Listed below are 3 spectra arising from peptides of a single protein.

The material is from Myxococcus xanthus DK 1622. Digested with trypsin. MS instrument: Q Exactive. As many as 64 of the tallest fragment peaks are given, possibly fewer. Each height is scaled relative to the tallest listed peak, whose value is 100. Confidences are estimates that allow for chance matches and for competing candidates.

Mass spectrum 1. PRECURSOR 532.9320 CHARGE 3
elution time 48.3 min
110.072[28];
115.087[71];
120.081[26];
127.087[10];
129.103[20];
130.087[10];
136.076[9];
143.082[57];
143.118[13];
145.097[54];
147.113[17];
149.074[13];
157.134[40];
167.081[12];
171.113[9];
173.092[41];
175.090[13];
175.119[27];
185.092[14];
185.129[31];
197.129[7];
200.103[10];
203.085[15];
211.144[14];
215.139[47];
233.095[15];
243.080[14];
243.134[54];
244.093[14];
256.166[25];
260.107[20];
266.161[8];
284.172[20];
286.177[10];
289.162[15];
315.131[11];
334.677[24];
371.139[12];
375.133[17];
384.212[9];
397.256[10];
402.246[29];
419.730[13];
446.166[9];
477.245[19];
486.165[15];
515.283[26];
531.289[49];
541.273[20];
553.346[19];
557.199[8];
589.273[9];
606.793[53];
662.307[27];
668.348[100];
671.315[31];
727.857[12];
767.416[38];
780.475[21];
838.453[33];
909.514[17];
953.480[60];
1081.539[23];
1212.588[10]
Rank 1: AALEMQDAVHELNR (near certain, 99%)
Fragment matches: 110.072 is immonium H; 115.087 is a2; 143.082 is b2; 143.118 is internal AV-CO; 157.134 is internal AL-CO; 171.113 is internal AV; 175.119 is y1; 185.129 is internal AL; 215.139 is internal LE-CO; 243.134 is internal LE; 244.093 is internal QD; 256.166 is b3; 260.107 is internal MQ; 289.162 is y2; 315.131 is internal QDA; 334.677 is y5^2; 375.133 is internal MQD; 384.212 is y6^2; 402.246 is y3; 419.730 is y7^2; 477.245 is y8^2; 531.289 is y4; 541.273 is y9^2; 589.273 is b11-H2O^2; 606.793 is y10^2; 662.307 is y11-H2O^2; 668.348 is y5; 671.315 is y11^2; 727.857 is y12^2; 767.416 is y6; 838.453 is y7; 953.480 is y8; 1081.539 is y9; 1212.588 is y10
Another precursor seems to contribute: TAIAMAQEGGIGVIHK/3 at m/z 532.62, with 147.113 is y1; 173.092 is b2; 284.172 is y2; 286.177 is b3; 397.256 is y3; 553.346 is y5; 780.475 is y8; 909.514 is y9

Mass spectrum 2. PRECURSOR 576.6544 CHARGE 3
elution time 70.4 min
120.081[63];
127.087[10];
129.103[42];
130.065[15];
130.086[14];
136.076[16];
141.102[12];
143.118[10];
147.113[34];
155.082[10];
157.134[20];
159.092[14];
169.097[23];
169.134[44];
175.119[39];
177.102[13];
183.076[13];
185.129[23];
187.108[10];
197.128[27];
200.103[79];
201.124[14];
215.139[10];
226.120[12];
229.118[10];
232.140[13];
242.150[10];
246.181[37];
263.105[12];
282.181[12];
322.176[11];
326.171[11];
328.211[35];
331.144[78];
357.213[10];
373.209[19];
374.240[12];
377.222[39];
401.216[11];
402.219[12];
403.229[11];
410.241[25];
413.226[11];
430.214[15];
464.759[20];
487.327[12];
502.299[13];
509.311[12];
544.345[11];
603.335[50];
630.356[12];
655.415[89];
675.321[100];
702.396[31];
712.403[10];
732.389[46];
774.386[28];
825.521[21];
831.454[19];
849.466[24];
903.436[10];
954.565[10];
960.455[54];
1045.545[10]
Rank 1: RAGAGFDVEGLPALQVK (near certain, 99%)
Fragment matches: 120.081 is immonium F; 129.103 is y1-H2O; 130.086 is y1-NH3; 147.113 is y1; 200.103 is internal AGA; 246.181 is y2; 282.181 is internal LPA; 328.211 is y6^2; 357.213 is y3-NH3; 374.240 is y3; 410.241 is internal PALQ; 413.226 is b5; 487.327 is y4; 509.311 is internal PALQV; 655.415 is y6; 675.321 is b7; 774.386 is b8; 825.521 is y8; 903.436 is b9; 954.565 is y9; 960.455 is b10

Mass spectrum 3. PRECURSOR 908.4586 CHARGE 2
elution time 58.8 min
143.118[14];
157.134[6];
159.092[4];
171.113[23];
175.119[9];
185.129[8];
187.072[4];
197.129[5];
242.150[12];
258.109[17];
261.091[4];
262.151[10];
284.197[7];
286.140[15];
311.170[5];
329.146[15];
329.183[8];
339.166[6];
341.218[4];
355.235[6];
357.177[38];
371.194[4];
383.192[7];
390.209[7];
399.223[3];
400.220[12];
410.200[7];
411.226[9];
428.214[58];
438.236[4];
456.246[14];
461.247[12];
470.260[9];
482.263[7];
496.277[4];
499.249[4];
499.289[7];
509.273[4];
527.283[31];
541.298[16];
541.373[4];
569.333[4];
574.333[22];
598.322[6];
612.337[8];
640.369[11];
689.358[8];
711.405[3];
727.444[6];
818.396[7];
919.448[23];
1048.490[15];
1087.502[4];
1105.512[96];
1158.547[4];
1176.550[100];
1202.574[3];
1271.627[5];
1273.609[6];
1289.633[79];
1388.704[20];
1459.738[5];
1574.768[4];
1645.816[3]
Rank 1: AVADAVIAGETEDLAQSR (near certain, 99%)
Fragment matches: 143.118 is a2; 157.134 is internal IA-CO; 171.113 is b2; 175.119 is y1; 185.129 is internal IA; 187.072 is internal AD; 242.150 is b3; 258.109 is internal ADA; 262.151 is y2; 284.197 is internal AVI; 286.140 is internal VAD; 329.183 is a4; 339.166 is b4-H2O; 341.218 is internal VIAG; 355.235 is internal AVIA; 357.177 is b4; 371.194 is internal IAGE; 390.209 is y3; 399.223 is internal DAVI; 400.220 is a5; 410.200 is b5-H2O; 428.214 is b5; 461.247 is y4; 499.289 is a6; 509.273 is b6-H2O; 527.283 is b6; 574.333 is y5; 640.369 is b7; 689.358 is y6; 711.405 is b8; 818.396 is y7; 919.448 is y8; 1048.490 is y9; 1087.502 is y10-H2O; 1105.512 is y10; 1158.547 is y11-H2O; 1176.550 is y11; 1271.627 is y12-H2O; 1289.633 is y12; 1388.704 is y13; 1459.738 is y14; 1574.768 is y15; 1645.816 is y16

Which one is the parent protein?
Adenylate cyclase (MXAN_3956, Q1D5D7).

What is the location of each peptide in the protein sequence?
AVADAVIAGETEDLAQSR (364-381), AALEMQDAVHELNR (457-470), RAGAGFDVEGLPALQVK (535-551).

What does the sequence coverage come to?
49 out of 577 residues (8%).